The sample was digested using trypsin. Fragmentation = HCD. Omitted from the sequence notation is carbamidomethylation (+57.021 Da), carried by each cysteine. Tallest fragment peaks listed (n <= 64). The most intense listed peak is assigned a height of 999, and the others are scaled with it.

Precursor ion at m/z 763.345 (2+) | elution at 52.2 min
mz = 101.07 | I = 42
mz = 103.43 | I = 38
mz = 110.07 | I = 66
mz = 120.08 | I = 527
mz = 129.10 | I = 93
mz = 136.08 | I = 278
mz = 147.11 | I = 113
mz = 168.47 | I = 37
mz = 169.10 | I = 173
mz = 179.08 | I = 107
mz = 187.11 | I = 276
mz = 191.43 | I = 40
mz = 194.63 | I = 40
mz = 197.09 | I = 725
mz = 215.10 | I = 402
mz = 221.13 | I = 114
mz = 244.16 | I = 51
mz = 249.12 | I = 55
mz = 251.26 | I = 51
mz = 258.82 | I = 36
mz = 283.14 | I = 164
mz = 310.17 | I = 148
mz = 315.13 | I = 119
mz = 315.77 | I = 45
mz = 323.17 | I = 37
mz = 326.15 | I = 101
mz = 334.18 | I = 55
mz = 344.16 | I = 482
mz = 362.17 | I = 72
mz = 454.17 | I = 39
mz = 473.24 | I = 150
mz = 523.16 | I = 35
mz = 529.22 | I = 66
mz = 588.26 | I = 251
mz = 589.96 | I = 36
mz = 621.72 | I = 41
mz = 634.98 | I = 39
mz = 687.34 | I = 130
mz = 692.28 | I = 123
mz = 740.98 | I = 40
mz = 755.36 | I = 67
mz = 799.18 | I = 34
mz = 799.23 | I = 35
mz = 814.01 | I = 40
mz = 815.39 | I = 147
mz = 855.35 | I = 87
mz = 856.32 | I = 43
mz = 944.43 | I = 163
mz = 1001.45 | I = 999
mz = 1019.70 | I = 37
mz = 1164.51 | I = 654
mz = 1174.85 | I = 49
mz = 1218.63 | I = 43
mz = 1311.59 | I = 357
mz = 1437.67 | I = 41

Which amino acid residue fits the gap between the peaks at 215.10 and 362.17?
The gap comes to 147.07. The residue that fits is phenylalanine (F), residue mass 147.07.

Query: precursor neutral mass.
The m/z less the proton mass (1.00728), all multiplied by 2, is 1524.675 Da.

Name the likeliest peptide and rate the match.
[Acetyl]-ATFYGEQVDYYK 99%

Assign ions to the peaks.
147.11  y1
310.17  y2
473.24  y3
588.26  y4
687.34  y5
815.39  y6
944.43  y7
1001.45  y8
1164.51  y9
1311.59  y10
215.10  b2
362.17  b3
129.10  y1-H2O
197.09  b2-H2O
344.16  b3-H2O
187.11  a2
334.18  a3
221.13  TF-CO internal
249.12  TF internal
315.13  GEQ internal
101.07  immonium Q
120.08  immonium F
136.08  immonium Y

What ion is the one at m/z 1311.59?
The identity of the m/z 1311.59 peak is y10: the last 10 residues (FYGEQVDYYK), charge 1+.

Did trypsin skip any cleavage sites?
Missed sites: 0.

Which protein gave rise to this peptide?
Ras GTPase-activating-like protein IQGAP1 (IQGAP1, P46940), residues 1517 to 1528.

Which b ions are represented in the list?
b2 and b3.